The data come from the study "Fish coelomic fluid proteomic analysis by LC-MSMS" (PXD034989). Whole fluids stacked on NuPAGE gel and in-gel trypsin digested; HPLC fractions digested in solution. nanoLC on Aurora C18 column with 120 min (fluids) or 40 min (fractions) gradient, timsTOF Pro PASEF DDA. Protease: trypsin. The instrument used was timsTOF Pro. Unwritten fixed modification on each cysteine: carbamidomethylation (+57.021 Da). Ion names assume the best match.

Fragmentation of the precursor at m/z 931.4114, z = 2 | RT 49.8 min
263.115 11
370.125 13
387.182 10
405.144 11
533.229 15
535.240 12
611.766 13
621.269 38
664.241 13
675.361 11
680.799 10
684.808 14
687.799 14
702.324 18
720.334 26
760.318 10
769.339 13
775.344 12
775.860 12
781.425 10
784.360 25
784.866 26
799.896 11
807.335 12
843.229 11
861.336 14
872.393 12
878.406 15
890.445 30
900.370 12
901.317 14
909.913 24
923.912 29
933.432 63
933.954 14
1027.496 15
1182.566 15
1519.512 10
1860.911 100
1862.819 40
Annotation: 621.269 is y5, 720.334 is y6 +V, 890.445 is y8 +AV, 784.360 is y13++, 387.182 is y3-H2O, 702.324 is y6-H2O, 775.344 is y13-H2O++, 775.860 is y13-NH3++, 664.241 is b5-NH3, 784.866 is y13++ isotope
Likeliest peptide: MYQEEYQAVVSEEEK, probability 90%
Modifications: none
Formula: C80H120N18O31S
Monoisotopic mass: 1860.8088 Da
Mass error: -0.3 ppm
Stretches of unproven order: M1-Y2, Q3-Q7, A8-V9, S11-K15